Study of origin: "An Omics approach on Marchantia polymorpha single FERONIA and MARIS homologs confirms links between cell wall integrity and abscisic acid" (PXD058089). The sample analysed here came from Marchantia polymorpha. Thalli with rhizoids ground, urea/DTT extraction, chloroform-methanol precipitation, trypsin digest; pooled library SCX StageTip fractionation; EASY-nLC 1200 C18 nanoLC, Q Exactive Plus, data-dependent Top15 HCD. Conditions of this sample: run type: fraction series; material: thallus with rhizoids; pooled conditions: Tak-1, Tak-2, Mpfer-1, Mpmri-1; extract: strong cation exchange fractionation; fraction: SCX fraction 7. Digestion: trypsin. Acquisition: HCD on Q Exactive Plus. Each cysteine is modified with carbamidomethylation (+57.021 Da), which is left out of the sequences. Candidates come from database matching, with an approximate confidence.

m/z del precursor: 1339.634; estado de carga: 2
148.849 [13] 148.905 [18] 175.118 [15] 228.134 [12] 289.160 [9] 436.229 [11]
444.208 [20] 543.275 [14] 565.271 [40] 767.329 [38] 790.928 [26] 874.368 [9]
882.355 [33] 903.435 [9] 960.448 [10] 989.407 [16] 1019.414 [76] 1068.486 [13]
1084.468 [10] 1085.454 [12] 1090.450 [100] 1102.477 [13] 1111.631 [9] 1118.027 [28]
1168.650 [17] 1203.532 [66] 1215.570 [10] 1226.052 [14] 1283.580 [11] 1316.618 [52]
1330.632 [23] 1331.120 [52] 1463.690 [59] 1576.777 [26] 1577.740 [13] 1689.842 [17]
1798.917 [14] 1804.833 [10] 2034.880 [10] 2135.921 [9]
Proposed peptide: LNTDVTDDDLLFLLAHDSDEFNR
ID confidence: 0.99
Alternative assignments: none in contention
PTMs: none; Chemical formula: C116H176N30O43; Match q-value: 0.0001; Source protein: Peptidase M1 leukotriene A4 hydrolase/aminopeptidase C-terminal domain-containing protein (AXG93_3102s1340, A0A176W8A8); Protein's organism: Marchantia polymorpha; Precursor neutral mass: 2677.253 Da
Fragment ions: 175.118 (y1), 228.134 (b2), 289.160 (y2), 436.229 (y3), 444.208 (b4), 543.275 (b5), 565.271 (y4), 767.329 (y6), 874.368 (b8), 882.355 (y7), 960.448 (y16^2), 989.407 (b9), 1019.414 (y8), 1068.486 (y18^2), 1084.468 (b10-H2O), 1085.454 (b10-NH3), 1090.450 (y9), 1102.477 (b10), 1118.027 (y19^2), 1203.532 (y10), 1215.570 (b11), 1316.618 (y11), 1330.632 (precursor-H2O^2), 1331.120 (precursor-NH3^2), 1463.690 (y12), 1576.777 (y13), 1689.842 (y14)